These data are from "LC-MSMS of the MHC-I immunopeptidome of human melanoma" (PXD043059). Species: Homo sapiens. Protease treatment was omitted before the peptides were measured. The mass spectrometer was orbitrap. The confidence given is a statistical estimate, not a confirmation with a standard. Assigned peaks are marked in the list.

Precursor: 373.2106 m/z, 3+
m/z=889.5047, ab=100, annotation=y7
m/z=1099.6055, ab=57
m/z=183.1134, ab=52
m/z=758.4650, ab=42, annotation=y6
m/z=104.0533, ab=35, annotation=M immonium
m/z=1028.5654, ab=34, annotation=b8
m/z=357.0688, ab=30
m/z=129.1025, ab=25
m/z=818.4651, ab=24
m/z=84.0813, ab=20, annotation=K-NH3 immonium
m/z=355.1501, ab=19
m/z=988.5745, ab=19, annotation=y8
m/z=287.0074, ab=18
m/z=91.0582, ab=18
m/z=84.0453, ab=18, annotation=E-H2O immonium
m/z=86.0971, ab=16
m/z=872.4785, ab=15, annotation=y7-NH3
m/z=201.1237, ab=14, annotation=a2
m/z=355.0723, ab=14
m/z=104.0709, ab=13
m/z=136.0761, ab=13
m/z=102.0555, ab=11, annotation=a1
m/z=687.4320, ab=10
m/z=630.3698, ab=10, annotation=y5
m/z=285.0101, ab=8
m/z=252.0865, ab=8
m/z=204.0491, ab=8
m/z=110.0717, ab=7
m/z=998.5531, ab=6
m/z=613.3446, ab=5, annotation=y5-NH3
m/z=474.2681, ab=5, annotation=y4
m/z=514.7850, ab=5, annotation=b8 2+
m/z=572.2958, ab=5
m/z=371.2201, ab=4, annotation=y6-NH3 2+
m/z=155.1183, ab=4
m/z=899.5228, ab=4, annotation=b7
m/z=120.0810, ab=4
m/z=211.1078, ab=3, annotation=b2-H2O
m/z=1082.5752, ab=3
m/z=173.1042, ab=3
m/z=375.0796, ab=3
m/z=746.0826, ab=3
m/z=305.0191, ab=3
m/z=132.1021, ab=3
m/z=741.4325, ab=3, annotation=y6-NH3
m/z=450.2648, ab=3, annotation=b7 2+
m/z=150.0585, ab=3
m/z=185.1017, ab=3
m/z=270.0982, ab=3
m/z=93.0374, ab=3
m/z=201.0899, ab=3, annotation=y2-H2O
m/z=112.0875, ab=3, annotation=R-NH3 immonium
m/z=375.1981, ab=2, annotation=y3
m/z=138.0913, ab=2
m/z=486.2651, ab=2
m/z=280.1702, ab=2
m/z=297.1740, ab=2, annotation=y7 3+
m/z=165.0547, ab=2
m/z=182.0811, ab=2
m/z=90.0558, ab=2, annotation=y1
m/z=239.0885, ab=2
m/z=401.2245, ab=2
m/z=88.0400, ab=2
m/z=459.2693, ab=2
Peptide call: EVMKRVREA - firm, 99%
Modified residues: none
Molecular formula: C46H84N16O14S
Error: +2.3 ppm
Backbone bonds with an ion: 8 of 8
Protein's organism: Homo sapiens
Measured neutral mass: 1116.610 Da
Order not fixed by the main ion series: none